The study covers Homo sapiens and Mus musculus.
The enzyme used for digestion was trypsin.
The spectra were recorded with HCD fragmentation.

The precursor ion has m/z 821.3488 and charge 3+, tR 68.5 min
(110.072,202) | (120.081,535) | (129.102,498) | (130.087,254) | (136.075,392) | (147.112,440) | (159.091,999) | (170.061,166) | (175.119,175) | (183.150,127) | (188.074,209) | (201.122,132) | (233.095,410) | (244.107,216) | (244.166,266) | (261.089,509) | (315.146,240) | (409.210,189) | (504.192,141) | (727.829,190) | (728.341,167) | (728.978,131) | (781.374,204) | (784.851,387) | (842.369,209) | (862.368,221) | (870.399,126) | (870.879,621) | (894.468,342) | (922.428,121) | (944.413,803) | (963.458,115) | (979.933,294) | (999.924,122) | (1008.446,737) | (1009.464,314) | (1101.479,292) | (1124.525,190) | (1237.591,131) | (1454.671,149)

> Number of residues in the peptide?
The peptide has 21 residues.

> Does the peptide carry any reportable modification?
Yes. What should be reported: carbamidomethylation on C11.

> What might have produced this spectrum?
MEWGAFGDNGC[+57.0215]LDDIRTDFDK (firm, 99%)

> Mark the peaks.
F immonium 120.081; y1-H2O 129.102; y1-NH3 130.087; y1 147.112; W immonium 159.091; a2 233.095; internal WG 244.107; b2 261.089; internal WGA 315.146; y3 409.210; b4 504.192; y12++ 727.829; y6 781.374; y13++ 784.851; y14++ 842.369; y15-NH3++ 862.368; y15++ 870.879; y7 894.468; y16++ 944.413; y17++ 979.933; y18-NH3++ 999.924; y18++ 1008.446; y19++ 1101.479; y9 1124.525; y10 1237.591; y12 1454.671

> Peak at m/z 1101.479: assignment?
Identity of m/z 1101.479: y19++ - the last 19 residues (WGAFGDNGCLDDIRTDFDK), charge 2+.

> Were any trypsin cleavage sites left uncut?
1 missed, following R16.

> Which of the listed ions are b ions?
b2 and b4.

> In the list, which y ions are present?
y1, y3, y6, y7, y9, y10, y12, y13, y14, y15, y16, y17, y18 and y19.